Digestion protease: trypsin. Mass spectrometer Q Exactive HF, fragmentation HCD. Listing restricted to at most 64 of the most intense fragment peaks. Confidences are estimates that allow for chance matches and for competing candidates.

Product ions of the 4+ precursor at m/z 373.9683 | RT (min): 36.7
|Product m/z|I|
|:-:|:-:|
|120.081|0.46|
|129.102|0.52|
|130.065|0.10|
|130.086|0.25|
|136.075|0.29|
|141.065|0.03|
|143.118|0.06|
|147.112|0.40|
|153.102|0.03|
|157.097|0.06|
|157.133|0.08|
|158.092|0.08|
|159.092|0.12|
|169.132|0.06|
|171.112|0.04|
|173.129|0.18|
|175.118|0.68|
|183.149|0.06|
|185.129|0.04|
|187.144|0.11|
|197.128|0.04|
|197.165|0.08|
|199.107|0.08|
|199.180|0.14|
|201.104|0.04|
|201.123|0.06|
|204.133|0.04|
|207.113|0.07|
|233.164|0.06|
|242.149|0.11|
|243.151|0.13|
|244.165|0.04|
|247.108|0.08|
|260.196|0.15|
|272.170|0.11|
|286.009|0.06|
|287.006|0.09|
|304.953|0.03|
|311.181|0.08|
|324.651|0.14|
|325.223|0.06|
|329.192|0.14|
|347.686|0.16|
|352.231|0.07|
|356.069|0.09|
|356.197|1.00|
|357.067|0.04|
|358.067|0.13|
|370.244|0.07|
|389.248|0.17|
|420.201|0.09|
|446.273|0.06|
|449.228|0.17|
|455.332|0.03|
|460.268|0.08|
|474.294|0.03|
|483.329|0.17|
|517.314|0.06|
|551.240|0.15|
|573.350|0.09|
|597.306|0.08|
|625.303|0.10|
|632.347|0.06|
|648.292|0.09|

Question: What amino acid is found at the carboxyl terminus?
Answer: That is arginine (R).

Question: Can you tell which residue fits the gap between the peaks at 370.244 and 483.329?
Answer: The interval measures 113.085 and matches leucine or isoleucine (L/I), residue mass 113.084.

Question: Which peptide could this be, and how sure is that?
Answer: {"KLQLIADPERPGR": "99%"}

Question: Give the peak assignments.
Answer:
158.092  y1-NH3
175.118  y1
233.164  b4-H2O^2+
243.151  y4^2+
311.181  y3-H2O
325.223  b6-H2O^2+
329.192  y3
347.686  y6-NH3^2+
352.231  b3-H2O
356.197  y6^2+
370.244  b3
449.228  y8^2+
455.332  a4
483.329  b4
597.306  y5-NH3

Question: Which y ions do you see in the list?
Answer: y1, y3, y4, y6 and y8.